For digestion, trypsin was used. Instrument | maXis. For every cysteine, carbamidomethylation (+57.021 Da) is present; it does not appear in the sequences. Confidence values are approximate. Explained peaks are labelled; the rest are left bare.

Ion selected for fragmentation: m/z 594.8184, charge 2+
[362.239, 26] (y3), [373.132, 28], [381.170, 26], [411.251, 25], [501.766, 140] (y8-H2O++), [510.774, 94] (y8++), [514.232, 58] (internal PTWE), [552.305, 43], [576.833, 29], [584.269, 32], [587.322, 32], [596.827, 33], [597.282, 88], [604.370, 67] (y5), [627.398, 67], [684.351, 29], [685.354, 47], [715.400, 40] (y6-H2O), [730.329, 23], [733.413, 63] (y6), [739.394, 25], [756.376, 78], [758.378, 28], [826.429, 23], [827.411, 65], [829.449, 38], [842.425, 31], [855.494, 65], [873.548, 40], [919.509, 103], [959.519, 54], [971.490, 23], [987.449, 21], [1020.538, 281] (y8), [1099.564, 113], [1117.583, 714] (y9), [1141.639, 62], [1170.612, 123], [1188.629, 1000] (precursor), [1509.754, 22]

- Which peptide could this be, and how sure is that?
  * APTWEELSKK [0.99]